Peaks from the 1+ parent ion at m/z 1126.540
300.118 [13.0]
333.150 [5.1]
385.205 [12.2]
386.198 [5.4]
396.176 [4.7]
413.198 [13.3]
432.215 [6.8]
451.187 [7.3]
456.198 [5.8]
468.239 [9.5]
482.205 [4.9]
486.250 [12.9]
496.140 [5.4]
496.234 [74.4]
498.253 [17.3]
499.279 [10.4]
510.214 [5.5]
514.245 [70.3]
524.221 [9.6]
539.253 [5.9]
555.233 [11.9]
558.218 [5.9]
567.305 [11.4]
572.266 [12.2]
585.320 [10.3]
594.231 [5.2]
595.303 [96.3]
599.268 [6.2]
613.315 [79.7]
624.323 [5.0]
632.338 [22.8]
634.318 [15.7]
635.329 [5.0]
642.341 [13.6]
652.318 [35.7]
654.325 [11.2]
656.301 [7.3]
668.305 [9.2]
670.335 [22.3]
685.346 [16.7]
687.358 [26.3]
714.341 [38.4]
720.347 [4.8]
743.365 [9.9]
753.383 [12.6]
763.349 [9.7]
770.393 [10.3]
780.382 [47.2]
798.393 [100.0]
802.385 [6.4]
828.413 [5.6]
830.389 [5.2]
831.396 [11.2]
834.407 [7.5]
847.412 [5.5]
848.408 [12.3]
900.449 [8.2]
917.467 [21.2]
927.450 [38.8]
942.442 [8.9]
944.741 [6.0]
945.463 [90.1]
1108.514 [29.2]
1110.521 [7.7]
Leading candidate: PSDLTVGQFY - 99%
Modifications: none; Formula: C52H75N11O17; Explained intensity: 70%; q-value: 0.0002; Precursor neutral mass: 1125.533 Da
Fragment annotation:
798.393	b8+
595.303	b6-H2O+
945.463	b9+
613.315	b6+
496.234	b5-H2O+
514.245	b5+
780.382	b8-H2O+
927.450	b9-H2O+
714.341	y6+
652.318	b7-H2O+
1108.514	prec-H2O+
670.335	b7+
917.467	a9+
642.341	a7+
413.198	b4+
300.118	b3+
486.250	a5+
385.205	a4+
770.393	a8+
585.320	a6+
942.442	y8+
432.215	internal-VGQF
386.198	internal-TVGQ
333.150	internal-GQF

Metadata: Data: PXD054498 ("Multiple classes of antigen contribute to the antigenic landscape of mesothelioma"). Sample: Homo sapiens. The peptides were measured without protease digestion. Instrument | Bruker Daltonics timsTOF series.